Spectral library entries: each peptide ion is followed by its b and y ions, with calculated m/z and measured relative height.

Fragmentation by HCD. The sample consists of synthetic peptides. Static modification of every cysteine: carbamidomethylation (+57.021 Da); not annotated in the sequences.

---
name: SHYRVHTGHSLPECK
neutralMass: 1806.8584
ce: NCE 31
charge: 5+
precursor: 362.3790
x: [147.113, 225.098, 260.802, 267.123, 272.635, 307.143, 359.178, 388.188, 390.699, 436.186, 441.222, 469.733, 533.239, 538.263, 544.263, 581.779, 643.331, 780.390, 881.438, 938.459]
I: [362, 722, 21, 424, 67, 999, 450, 156, 134, 212, 84, 472, 713, 345, 86, 107, 78, 97, 20, 225]
ion: ["y1", "b2", "b6³⁺", "y4²⁺", "b4²⁺", "y2", "b9³⁺", "b10³⁺", "b6²⁺", "y3", "b7²⁺", "b8²⁺", "y4", "b9²⁺", "b4", "b10²⁺", "b5", "b6", "b7", "b8"]

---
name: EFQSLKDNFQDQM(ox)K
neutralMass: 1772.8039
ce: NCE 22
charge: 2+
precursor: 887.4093
x: [294.148, 405.177, 422.207, 492.209, 537.234, 605.293, 665.292, 685.324, 740.839, 749.354, 812.361, 814.357, 822.888, 848.415, 926.404, 962.458, 1041.431, 1109.526, 1169.526, 1237.585, 1282.610, 1352.612, 1369.642, 1480.670, 1627.706]
I: [366, 555, 999, 194, 419, 313, 307, 237, 225, 612, 245, 255, 700, 504, 445, 182, 968, 254, 920, 266, 216, 960, 301, 154, 150]
ion: ["y2", "b3", "y3", "b4", "y4", "b5", "y5", "y11²⁺", "b12²⁺", "y12²⁺", "y6", "b13²⁺", "y13²⁺", "b7", "y7", "b8", "y8", "b9", "y9", "b10", "y10", "b11", "y11", "b12", "b13"]

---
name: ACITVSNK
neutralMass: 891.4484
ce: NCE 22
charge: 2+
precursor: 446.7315
x: [147.113, 232.075, 261.156, 331.198, 345.159, 348.188, 411.213, 446.207, 545.275, 548.304, 632.307, 661.388, 746.350, 821.419]
I: [14, 790, 24, 14, 131, 123, 235, 50, 15, 639, 5, 999, 2, 28]
ion: ["y1", "b2", "y2", "y6²⁺", "b3", "y3", "y7²⁺", "b4", "b5", "y5", "b6", "y6", "b7", "y7"]

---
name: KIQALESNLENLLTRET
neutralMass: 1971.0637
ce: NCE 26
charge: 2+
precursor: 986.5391
x: [242.186, 370.245, 405.209, 441.282, 506.257, 554.366, 619.341, 677.372, 683.409, 732.425, 766.402, 770.441, 846.468, 862.489, 865.950, 884.484, 922.492, 927.010, 975.511, 997.568, 1088.595, 1126.610, 1202.638, 1240.653, 1289.670, 1353.737, 1418.712]
I: [160, 343, 295, 334, 566, 645, 498, 18, 619, 193, 18, 171, 432, 368, 389, 150, 168, 999, 466, 241, 227, 195, 209, 38, 452, 59, 102]
ion: ["b2", "b3", "y3", "b4", "y4", "b5", "y5", "b12²⁺", "b6", "y6", "y13²⁺", "b7", "y7", "b15²⁺", "y15²⁺", "b8", "y16²⁺", "b16²⁺", "y8", "b9", "y9", "b10", "y10", "b11", "y11", "b12", "y12"]

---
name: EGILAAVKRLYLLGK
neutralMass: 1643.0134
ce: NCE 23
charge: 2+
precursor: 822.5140
x: [147.113, 204.134, 300.155, 317.218, 413.239, 430.302, 555.314, 672.940, 720.951, 749.461, 757.993, 862.551, 990.646, 1089.714, 1160.751, 1231.788, 1327.810, 1440.894]
I: [110, 254, 226, 347, 262, 262, 162, 291, 999, 320, 388, 174, 214, 154, 154, 223, 235, 169]
ion: ["y1", "y2", "b3", "y3", "b4", "y4", "b6", "y12²⁺", "b13²⁺", "b14²⁺", "y14²⁺", "y7", "y8", "y9", "y10", "y11", "b12", "b13"]

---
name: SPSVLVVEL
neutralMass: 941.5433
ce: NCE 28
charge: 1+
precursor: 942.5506
x: [185.092, 272.124, 360.213, 371.193, 484.277, 572.365, 583.345, 682.413, 811.456]
I: [45, 63, 31, 242, 725, 39, 999, 402, 259]
ion: ["b2", "b3", "y3", "b4", "b5", "y5", "b6", "b7", "b8"]

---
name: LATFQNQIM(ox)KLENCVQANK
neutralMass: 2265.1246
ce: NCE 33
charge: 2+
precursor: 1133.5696
x: [147.113, 185.128, 261.156, 286.176, 332.193, 460.251, 559.320, 719.350, 833.393, 916.489, 962.436, 1075.520, 1350.650]
I: [189, 101, 677, 479, 999, 604, 145, 185, 519, 216, 522, 644, 134]
ion: ["y1", "b2", "y2", "b3", "y3", "y4", "y5", "y6", "y7", "b8", "y8", "y9", "y11"]